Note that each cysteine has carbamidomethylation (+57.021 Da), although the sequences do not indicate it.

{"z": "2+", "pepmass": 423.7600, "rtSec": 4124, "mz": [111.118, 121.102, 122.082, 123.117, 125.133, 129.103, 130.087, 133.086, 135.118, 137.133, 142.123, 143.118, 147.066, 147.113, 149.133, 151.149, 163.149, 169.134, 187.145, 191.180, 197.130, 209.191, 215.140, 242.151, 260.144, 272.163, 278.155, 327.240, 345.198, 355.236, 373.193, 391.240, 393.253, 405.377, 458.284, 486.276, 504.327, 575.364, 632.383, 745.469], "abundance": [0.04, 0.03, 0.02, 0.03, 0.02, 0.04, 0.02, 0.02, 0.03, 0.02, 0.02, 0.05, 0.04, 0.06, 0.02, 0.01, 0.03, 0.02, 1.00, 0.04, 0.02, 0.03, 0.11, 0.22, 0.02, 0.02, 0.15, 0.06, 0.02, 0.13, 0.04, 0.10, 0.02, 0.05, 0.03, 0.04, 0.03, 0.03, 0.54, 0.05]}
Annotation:
ion	m/z
y1 +K	147.113
y2 +M	278.155
y3 +I	391.240
y4 +I	504.327
y5 +A	575.364
y6 +G	632.383
y7 +L	745.469
b2 +TL	215.140
b3 +G	272.163
y1-H2O	129.103
y1-NH3	130.087
y2-H2O	260.144
b2-H2O	197.130
a2	187.145
int(LGA)	242.151
int(LGAI)	355.236
Candidate: TLGAIIMK, strong, 90%
Mods: none
Share of listed intensity explained: 78%
Organism: Homo sapiens
Observed mass: 845.505 Da

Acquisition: The sample was prepared from Homo sapiens. Protease for the digest: trypsin. Fragmentation = HCD.